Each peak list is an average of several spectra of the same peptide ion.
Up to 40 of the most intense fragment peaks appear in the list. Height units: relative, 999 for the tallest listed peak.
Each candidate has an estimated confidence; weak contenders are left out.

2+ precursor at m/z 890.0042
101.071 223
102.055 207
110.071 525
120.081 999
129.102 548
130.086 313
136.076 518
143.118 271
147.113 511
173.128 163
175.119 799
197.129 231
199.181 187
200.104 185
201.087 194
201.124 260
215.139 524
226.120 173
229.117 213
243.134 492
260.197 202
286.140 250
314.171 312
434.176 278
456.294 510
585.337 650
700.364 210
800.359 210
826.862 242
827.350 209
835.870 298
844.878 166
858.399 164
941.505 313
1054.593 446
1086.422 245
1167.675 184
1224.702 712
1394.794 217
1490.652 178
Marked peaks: imm Q = 101.071 | imm E = 102.055 | y1 = 175.119 | internal AAG = 200.104 | a2 = 215.139 | b2 = 243.134 | b3 = 314.171 | y4 = 456.294 | y5 = 585.337 | y6 = 700.364 | y8 = 941.505 | y9 = 1054.593 | y10 = 1167.675 | y11 = 1224.702 | y13 = 1394.794
Interpretation: LEAAGIGIIQIDEPALR
Match probability: 0.99
Modifications: none | Chemical formula: C79H135N21O25 | Theoretical neutral mass: 1777.9938 Da | Share of listed intensity explained: 44% | Bond coverage: 11 of 16 | Source protein: 5-methyltetrahydropteroyltriglutamate--homocysteine methyltransferase (metE, P25665) | Residues: 588-604 | Organism: Escherichia coli

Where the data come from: Organism(s): Escherichia coli. The fragmentation method was HCD.